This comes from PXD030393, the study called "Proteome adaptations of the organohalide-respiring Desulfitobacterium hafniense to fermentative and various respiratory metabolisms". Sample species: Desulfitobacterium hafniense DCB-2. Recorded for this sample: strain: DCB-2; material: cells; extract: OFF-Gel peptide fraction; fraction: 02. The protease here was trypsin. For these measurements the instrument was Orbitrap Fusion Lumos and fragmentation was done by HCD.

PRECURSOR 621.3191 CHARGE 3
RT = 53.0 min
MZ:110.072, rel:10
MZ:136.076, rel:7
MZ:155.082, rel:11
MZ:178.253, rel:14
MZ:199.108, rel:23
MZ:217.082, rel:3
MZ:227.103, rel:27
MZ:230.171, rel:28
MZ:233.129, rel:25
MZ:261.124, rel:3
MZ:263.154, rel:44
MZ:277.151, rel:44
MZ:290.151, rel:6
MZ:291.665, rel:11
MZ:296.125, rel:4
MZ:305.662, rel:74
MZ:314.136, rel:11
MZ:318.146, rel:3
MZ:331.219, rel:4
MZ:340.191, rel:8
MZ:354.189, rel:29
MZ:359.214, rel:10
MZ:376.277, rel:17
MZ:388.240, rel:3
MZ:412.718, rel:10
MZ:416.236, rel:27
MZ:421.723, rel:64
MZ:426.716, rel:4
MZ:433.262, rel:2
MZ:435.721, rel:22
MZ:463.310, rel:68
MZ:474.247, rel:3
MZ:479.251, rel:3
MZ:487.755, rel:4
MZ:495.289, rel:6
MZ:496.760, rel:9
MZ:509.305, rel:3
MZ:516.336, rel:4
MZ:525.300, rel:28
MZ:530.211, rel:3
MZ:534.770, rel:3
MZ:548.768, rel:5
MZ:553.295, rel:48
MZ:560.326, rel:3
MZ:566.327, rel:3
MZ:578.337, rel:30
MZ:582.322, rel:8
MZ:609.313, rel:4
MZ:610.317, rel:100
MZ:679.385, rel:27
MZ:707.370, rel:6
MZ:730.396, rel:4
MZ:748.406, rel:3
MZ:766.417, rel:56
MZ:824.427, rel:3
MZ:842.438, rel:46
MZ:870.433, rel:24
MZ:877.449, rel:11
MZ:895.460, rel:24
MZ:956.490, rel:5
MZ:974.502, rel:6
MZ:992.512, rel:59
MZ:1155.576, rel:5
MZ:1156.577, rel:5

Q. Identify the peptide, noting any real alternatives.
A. (+229.16)-EGHGPYPESTDSK(+229.16)
Probability: 99%

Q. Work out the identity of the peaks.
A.
110.072  Imm-H
136.076  Imm-Y
155.082  internal-GP
199.108  internal-PE-CO
217.082  internal-ES
227.103  internal-PE
230.171  intact tag
233.129  internal-PY-CO
261.124  internal-PY
277.151  b3^2
296.125  internal-PES-H2O
305.662  b4^2
314.136  internal-PES
318.146  internal-GPY
331.219  a1
354.189  b5^2
359.214  b1
376.277  y1
388.240  a2
416.236  b2
426.716  b6-H2O^2
435.721  b6^2
463.310  y2
487.755  y7-H2O^2
496.760  y7^2
525.300  a3
530.211  internal-PESTD
548.768  b8^2
553.295  b3
560.326  y3-H2O
578.337  y3
582.322  a4
610.317  b4
679.385  y4
707.370  b5
748.406  y5-H2O
766.417  y5
842.438  a6
870.433  b6
877.449  y6-H2O
895.460  y6
974.502  y7-H2O
992.512  y7
1155.576  y8
1156.577  y8 M+1

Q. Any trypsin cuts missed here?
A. It has none.